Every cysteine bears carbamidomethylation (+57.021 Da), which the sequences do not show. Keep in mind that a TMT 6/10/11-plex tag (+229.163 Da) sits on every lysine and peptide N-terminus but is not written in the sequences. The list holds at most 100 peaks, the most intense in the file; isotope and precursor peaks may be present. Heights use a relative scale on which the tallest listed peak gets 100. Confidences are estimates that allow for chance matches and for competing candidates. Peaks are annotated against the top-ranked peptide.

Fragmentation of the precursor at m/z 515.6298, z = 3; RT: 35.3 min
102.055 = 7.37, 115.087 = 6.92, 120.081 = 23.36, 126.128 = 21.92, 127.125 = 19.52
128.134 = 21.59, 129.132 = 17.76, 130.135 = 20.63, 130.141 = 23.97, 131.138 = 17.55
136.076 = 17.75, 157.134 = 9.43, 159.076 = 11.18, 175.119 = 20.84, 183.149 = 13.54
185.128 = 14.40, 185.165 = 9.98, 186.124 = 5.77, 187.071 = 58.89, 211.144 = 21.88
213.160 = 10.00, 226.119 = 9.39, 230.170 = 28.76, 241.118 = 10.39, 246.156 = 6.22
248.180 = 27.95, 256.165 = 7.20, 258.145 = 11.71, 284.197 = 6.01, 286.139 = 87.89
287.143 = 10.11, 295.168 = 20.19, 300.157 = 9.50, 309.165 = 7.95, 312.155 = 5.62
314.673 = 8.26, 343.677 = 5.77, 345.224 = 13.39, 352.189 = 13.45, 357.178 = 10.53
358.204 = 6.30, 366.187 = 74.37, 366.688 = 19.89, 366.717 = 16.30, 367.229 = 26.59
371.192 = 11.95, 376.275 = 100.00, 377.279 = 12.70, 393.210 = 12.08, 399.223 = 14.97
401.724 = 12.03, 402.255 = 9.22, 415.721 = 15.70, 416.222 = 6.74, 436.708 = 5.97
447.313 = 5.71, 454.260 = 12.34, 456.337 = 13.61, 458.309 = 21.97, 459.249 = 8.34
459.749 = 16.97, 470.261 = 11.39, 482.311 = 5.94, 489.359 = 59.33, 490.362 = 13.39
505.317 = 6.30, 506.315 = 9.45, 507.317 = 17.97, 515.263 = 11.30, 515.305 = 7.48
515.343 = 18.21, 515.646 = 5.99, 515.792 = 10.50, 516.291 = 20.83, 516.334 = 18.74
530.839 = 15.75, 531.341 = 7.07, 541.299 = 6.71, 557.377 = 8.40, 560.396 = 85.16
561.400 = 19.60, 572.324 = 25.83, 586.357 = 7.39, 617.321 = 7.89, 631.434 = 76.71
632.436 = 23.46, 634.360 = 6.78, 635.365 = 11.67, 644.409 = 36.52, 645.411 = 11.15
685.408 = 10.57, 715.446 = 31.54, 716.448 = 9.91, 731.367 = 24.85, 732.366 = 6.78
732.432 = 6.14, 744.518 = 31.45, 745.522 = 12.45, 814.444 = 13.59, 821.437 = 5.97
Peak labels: 175.119 = y1 | 345.224 = y3 | 458.309 = y4 | 557.377 = y5 | 644.409 = y6 | 715.446 = y7 | 367.229 = b1 | 454.260 = b2 | 617.321 = b3 | 309.165 = b3^2+ | 731.367 = b4 | 366.187 = b4^2+ | 415.721 = b5^2+ | 300.157 = b3-H2O^2+ | 357.178 = b4-H2O^2+ | 258.145 = internal VAS | 284.197 = internal LGI | 136.076 = imm(Y) | 230.170 = cleaved tag | 126.128 = reporter | 127.125 = reporter | 128.134 = reporter | 129.132 = reporter | 130.135 = reporter | 130.141 = reporter | 131.138 = reporter | 366.688 = b4^2+ isotope | 416.222 = b5^2+ isotope | 645.411 = y6 isotope | 716.448 = y7 isotope | 732.366 = b4 isotope
Peptide matches: {"HSYNVASVLGIR": "confident"}
PTMs: only the fixed ones
Molecular formula: C66[13C]4H114N19[15N]O19
Theoretical neutral mass: 1543.8674 Da
Protein's organism: Oceanidesulfovibrio marinus
Specificity: one end was not made by the enzyme
Order not fixed by the main ion series: G10-I11

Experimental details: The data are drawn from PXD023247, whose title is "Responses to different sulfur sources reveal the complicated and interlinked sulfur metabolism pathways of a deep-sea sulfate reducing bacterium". In terms of species, the sample is from Oceanidesulfovibrio marinus. Enzyme used for proteolysis: trypsin. Instrument: Q Exactive Plus; fragmentation: HCD.